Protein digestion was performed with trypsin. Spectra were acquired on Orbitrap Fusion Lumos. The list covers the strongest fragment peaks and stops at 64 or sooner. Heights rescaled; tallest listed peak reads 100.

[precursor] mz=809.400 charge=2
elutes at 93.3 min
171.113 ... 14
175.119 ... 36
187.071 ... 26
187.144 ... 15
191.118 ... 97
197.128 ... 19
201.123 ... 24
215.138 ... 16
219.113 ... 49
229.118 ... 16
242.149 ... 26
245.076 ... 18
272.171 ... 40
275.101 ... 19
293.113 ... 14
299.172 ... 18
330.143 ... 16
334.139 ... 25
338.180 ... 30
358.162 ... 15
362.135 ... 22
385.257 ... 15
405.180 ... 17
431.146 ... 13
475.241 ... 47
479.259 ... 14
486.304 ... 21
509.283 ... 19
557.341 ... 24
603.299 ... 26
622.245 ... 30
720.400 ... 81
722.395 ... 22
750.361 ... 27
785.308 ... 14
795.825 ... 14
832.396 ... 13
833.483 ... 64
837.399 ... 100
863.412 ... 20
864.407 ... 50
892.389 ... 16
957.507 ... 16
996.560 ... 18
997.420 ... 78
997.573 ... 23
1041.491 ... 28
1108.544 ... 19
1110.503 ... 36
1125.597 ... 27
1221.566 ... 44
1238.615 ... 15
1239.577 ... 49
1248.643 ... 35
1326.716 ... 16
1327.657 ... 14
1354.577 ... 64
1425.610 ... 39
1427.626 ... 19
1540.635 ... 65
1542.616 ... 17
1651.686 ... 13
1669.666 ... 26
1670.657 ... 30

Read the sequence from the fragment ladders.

The 2+ precursor at m/z 809.400 corresponds to a neutral mass of 1616.785 Da.

Start at 19.018 (water plus a proton) and follow the y series from the C-terminus:
y1 175.119: +156.101 = R
y2 272.171: +97.052 = P
y3 385.257: +113.086 = L/I
y4 486.304: +101.047 = T
y5 557.341: +71.037 = A
y6 720.400: +163.059 = Y
y7 833.483: +113.083 = L/I
y8 996.560: +163.077 = Y
Last y ion to whole peptide (MH+): 621.23 = a gap of unknown composition

The b series is read from the N-terminus and starts from a proton (1.007):
b2 293.113: +292.106 = a gap, perhaps E + Y
b 622.245: +329.132 = a gap of unknown composition
b 785.308: +163.063 = Y

Reading, N- to C-terminus: {292.106}{329.132}YLYATLPR (unresolved stretches are given as masses). Read L as L or I.

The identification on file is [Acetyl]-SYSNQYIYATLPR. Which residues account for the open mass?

Gap 292.106 -> [Acetyl]-SY (292.106)
Gap 329.132 -> SNQ (329.134)
Whole peptide: calculated 1616.783 Da, measured 1616.785.

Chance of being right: 99%
Fragment assignments: 175.119 = y1+, 272.171 = y2+, 275.101 = b2-H2O+, 293.113 = b2+, 330.143 = internal SNQ, 362.135 = b3-H2O+, 385.257 = y3+, 486.304 = y4+, 557.341 = y5+, 622.245 = b5+, 720.400 = y6+, 785.308 = b6+, 833.483 = y7+, 996.560 = y8+
Another precursor seems to contribute: AFEGLQLEDADELC[Carbamidomethyl]SFQHYR (3+, m/z 810.03): 219.113 = b2+, 338.180 = y2+, 405.180 = b4+, 475.241 = y3+, 603.299 = y4+, 837.399 = y6+, 1354.577 = y10+